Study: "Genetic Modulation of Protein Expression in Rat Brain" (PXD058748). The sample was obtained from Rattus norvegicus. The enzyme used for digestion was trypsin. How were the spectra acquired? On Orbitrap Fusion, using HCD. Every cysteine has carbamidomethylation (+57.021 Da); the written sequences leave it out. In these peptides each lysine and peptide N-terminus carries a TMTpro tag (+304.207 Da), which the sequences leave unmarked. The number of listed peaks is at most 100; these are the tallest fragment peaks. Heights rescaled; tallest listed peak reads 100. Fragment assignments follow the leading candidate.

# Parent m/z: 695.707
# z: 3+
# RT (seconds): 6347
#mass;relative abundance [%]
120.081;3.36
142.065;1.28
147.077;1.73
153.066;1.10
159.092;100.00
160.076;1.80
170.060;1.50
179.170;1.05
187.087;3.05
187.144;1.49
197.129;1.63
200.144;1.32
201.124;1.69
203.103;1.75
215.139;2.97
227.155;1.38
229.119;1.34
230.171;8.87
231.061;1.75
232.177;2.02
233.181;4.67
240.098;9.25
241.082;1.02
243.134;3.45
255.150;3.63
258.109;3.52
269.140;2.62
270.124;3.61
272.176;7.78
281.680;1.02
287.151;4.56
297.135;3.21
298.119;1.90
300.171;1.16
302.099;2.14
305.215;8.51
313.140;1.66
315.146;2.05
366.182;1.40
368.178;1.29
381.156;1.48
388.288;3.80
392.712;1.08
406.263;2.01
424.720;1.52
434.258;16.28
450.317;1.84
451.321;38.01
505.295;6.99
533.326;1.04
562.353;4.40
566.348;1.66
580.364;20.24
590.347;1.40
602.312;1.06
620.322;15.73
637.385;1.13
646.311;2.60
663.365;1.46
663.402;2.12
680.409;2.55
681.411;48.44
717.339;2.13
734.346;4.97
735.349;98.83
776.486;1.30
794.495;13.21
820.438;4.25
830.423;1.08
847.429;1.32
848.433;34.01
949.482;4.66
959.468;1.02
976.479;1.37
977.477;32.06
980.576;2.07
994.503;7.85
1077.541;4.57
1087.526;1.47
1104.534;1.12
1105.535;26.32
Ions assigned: 159.092 W immonium, 187.144 int. IT-CO, 197.129 int. IT-H2O, 201.124 int. DL-CO, 215.139 int. IT, 229.119 int. DL, 231.061 int. DD, 240.098 int. EQ-H2O, 243.134 int. LE, 258.109 int. EQ, 272.176 int. WI-CO, 281.680 y2-H2O²⁺, 287.151 int. QW-CO, 300.171 int. WI, 302.099 int. ADD, 305.215 whole tag, 315.146 int. QW, 406.263 a1, 434.258 b1, 451.321 y1, 505.295 b2, 562.353 y2-H2O, 580.364 y2, 602.312 b3-H2O, 620.322 b3, 663.402 y3-H2O, 681.411 y3, 717.339 b4-H2O, 735.349 b4, 776.486 y4-H2O, 794.495 y4, 820.438 a5, 830.423 b5-H2O, 848.433 b5, 949.482 a6, 959.468 b6-H2O, 977.477 b6, 980.576 y5, 1077.541 a7, 1087.526 b7-H2O, 1105.535 b7
Best hit: EADDLEQWITEK
Confidence in the match: 99%
Modifications: only the fixed ones; Monoisotopic mass: 2084.0923 Da; Backbone bonds with an ion: 11 of 11